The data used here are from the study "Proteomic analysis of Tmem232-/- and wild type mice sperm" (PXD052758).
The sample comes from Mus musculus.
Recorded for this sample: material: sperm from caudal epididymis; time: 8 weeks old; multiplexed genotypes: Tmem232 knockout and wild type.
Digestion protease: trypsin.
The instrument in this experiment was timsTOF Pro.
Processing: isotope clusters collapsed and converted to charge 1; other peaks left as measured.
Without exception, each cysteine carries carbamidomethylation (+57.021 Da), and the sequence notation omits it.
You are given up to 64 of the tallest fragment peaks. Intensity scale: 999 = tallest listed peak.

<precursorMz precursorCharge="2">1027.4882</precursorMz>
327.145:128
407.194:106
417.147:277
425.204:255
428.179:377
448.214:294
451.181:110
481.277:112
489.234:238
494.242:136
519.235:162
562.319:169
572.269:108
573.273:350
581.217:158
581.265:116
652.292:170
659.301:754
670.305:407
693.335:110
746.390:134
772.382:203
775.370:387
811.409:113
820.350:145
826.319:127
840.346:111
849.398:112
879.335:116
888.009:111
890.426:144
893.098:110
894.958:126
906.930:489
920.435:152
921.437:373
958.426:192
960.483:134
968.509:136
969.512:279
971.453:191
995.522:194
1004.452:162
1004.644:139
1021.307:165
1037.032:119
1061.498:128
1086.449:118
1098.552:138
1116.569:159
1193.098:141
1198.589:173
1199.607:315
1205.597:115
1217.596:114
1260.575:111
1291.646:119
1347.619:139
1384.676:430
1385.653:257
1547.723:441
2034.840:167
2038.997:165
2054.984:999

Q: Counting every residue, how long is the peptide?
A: 17 residues in total.

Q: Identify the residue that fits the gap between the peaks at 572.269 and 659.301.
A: gap=87.032; residue=serine (S); residue mass=87.032

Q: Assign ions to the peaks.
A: y3 +YDK (425.204), y4 +F (572.269), y5 +S (659.301), y6 +I (772.382), y8 +PV (968.509), y10 +TE (1198.589), y12 +N[Deamidated]A (1384.676), y13 +Y (1547.723), b5 (670.305), b9 (1086.449), y3-H2O (407.194), b4-H2O (489.234), b5-H2O (652.292), internal-TYY (428.179), internal-YN[Deamidated]AT (451.181)

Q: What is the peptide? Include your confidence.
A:
  LETYYN[Deamidated]ATEPVISFYDK, high

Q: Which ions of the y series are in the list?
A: y3, y4, y5, y6, y8, y10, y12 and y13.